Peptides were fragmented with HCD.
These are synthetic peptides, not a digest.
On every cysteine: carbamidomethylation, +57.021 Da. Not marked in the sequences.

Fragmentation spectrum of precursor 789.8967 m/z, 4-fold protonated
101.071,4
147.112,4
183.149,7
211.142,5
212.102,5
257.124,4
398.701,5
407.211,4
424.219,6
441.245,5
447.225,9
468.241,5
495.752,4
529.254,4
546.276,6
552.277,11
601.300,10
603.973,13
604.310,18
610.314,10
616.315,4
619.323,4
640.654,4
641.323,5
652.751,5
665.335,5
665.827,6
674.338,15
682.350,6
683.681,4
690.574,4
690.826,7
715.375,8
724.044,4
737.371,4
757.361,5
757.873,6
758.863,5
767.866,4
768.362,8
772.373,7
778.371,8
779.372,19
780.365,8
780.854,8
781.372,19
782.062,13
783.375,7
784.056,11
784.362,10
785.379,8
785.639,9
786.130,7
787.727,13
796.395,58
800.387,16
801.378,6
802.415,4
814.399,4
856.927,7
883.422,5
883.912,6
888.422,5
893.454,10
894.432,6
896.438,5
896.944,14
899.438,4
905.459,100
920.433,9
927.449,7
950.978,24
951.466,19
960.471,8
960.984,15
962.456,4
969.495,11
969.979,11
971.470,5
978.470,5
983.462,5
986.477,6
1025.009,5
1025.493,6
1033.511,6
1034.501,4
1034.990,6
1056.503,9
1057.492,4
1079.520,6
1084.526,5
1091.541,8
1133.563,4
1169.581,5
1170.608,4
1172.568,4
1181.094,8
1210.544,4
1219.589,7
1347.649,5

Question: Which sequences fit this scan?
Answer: NPEARLDPPTQQPISNTQLENNSTHNLK (very strong, 99%)

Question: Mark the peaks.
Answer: 905.459: y16++ | 796.395: b7 | 779.372: b7-NH3 | 604.310: y16+++ iso1 | 800.387: y14++ | 960.984: y17-NH3++ | 674.338: b12++ | 896.944: y16-NH3++ | 603.973: y16+++ | 787.727: y21+++ | 552.277: internal PPTQQ | 969.495: y17++ | 601.300: b11-H2O++ | 893.454: b8 | 610.314: b11++ | 1056.503: y9 | 447.225: b8++ | 785.639: precursor-NH3++++ | 785.379: precursor-H2O++++ | 960.471: y17-H2O++ | 778.371: b7-H2O | 1181.094: y21++ | 1091.541: b10 | 183.149: internal PI-CO | 1219.589: b11 | 856.927: y15++ | 927.449: y8 | 682.350: y6-NH3 | 546.276: b10++ | 665.827: b12-NH3++ | 424.219: internal PPTQ | 1033.511: y18++ | 1025.009: y18-NH3++ | 212.102: b2 | 665.335: b12-H2O++ | 398.701: b7++ | 1169.581: y10 | 1347.649: b12 | 896.438: y16-H2O++ | 211.142: internal PI | 641.323: internal PISNTQ | 147.112: y1 | 495.752: b9++ | 101.071: immonium Q | 1172.568: b21++ | 407.211: y7++ | 814.399: b15-NH3++ | 257.124: internal QQ

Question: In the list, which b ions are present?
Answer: b2, b7, b8, b9, b10, b11, b12 and b21.

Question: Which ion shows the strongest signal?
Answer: m/z 905.459 corresponds to y16++, i.e. the last 16 residues (PISNTQLENNSTHNLK), charge 2+.